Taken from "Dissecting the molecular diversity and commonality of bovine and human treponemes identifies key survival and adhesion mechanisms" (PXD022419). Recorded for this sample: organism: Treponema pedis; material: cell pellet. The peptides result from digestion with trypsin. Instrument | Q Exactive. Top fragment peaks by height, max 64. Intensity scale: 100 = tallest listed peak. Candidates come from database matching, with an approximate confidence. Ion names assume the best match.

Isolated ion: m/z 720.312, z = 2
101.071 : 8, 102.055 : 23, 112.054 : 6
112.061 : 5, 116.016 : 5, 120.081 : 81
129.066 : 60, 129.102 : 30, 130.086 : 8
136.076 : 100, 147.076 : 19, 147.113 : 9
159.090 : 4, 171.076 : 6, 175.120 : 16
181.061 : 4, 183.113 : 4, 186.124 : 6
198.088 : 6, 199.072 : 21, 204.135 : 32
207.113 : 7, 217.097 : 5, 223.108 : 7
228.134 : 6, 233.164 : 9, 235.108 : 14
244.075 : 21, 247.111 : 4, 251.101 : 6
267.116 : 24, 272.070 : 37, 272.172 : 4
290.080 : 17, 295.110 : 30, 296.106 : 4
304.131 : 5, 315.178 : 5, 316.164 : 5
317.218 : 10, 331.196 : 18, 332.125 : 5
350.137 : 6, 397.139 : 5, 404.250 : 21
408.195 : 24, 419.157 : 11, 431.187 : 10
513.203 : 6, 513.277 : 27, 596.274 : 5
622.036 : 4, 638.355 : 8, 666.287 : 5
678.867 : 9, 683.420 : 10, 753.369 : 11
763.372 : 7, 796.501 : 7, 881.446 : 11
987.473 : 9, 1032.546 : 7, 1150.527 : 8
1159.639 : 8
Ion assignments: y1 (147.11); y2 (204.14); y3 (317.22); y4 (404.25); y6 (638.36); y7 (753.37); y9 (987.47); y10 (1150.53); b2 (290.08); y1-H2O (129.10); y1-NH3 (130.09); y2-H2O (186.12); b2-H2O (272.07); a1 (102.06); internal-SF-CO (207.11); internal-SF-H2O (217.10); internal-YS-CO (223.11); internal-SF (235.11); internal-YS (251.10); internal-SFD-H2O (332.13); internal-SFD (350.14); imm. F (120.08); imm. Y (136.08)
What it could be:
1) EC(cam)YSFDSFSIGK | 99%
Modified residues: carbamidomethylation on C2
Bond coverage: 8 of 11
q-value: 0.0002
Protein: Uncharacterized protein (TPE_2434, S6A1U2)
Neutral mass: 1438.609 Da
Order not fixed by the main ion series: E1-C2, S4-F5, S7-F8